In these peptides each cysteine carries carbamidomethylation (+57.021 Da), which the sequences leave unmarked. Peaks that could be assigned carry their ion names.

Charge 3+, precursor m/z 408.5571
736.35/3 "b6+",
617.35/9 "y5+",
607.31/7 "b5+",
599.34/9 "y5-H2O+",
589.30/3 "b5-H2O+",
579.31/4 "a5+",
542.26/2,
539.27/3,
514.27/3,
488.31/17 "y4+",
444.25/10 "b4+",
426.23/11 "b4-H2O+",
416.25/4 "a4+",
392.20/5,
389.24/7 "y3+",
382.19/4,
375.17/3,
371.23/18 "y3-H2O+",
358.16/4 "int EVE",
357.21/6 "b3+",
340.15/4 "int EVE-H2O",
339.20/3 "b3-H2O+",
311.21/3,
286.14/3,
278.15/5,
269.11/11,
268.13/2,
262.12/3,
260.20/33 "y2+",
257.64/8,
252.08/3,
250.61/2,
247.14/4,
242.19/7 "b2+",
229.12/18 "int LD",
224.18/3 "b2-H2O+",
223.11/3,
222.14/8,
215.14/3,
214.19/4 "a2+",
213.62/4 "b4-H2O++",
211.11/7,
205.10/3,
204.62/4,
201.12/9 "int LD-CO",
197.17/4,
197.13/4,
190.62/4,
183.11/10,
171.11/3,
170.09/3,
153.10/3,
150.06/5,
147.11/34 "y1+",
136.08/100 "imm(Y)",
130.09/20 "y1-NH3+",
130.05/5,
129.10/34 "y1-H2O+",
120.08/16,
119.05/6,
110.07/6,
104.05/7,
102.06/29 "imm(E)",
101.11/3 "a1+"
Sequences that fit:
* KLDSYEVELK | confident
Modifications: none | Calculated mass: 1222.6445 Da | Precursor mass error: +4.0 ppm | Backbone bonds with an ion: 8 of 9 | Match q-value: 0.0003 | Protein: C3/C5 convertase (si:ch1073-280e3.1, A0A1S3NRD5) | Neutral mass: 1222.649 Da

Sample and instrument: Organism of origin: Salmo salar. The sample: material: blood serum. The digestion used trypsin. Acquisition: HCD on Q Exactive.